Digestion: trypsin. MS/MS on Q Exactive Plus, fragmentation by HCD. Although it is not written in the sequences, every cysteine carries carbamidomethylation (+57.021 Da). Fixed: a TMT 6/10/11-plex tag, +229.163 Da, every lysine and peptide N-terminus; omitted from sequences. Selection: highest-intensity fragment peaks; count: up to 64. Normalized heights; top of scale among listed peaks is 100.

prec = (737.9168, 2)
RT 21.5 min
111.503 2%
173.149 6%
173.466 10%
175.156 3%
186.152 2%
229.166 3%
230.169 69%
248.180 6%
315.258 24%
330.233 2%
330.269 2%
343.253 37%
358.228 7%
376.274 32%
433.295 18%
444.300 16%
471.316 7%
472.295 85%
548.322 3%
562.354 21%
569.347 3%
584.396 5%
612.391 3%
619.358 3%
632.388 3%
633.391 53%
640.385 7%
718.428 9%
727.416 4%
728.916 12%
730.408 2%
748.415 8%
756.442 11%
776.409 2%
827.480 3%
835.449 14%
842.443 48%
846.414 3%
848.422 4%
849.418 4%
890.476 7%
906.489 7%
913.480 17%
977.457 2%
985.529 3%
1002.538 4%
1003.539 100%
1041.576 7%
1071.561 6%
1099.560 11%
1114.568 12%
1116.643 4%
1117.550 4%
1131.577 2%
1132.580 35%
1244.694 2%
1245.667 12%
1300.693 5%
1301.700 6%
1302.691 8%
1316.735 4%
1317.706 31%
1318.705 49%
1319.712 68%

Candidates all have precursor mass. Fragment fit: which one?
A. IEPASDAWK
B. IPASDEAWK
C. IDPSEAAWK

Answer: A, IEPASDAWK.

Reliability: 99%
Assigned peaks:
* 376.27 = y1
* 562.35 = y2
* 633.39 = y3
* 748.42 = y4
* 835.45 = y5
* 906.49 = y6
* 1003.54 = y7
* 1132.58 = y8
* 343.25 = b1
* 472.30 = b2
* 569.35 = b3
* 640.39 = b4
* 727.42 = b5
* 842.44 = b6
* 913.48 = b7
* 1099.56 = b8
* 730.41 = y4-H2O
* 985.53 = y7-H2O
* 1114.57 = y8-H2O
* 315.26 = a1
* 444.30 = a2
* 612.39 = a4
* 1071.56 = a8
* 728.92 = p-H2O++
* 230.17 = intact tag
Likely interfering peptide: QLLGDAVDGK (2+, m/z 737.44): y2 433.30, y3 548.32, b3 584.40, y5 718.43, b5 756.44, b6 827.48, y7 890.48, b8 1041.58, y9 1116.64